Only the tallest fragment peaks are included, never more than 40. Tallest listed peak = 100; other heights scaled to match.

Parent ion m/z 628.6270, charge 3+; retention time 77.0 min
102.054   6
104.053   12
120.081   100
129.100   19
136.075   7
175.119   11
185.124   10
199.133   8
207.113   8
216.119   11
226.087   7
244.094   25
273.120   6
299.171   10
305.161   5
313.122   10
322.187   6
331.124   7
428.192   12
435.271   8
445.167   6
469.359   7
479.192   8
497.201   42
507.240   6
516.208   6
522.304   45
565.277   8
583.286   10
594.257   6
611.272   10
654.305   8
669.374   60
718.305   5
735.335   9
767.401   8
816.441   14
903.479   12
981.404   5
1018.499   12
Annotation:
mz,ion
175.119,y1+ +R
322.187,y2+ +F
435.271,y3+ +L
522.304,y4+ +S
669.374,y5+ +F
816.441,y6+ +F
903.479,y7+ +S
1018.499,y8+ +D
735.335,b6+
981.404,b8+ +MD
305.161,y2-NH3+
718.305,b6-NH3+
244.094,internal-EN
497.201,internal-DSFF
102.054,imm E
104.053,imm M
120.081,imm F
Sequence: SKFENEMDSFFSLFR
Confidence: confident, 99%
Other candidates: nothing close
Modified residues: none
Formula: C86H122N20O26S
Calculated mass: 1882.8560 Da
Matched intensity: 66%
Bond coverage: 9 of 14
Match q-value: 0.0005
Precursor neutral mass: 1882.859 Da
Stretches of unproven order: S1-E6

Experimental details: Digestion protease: trypsin.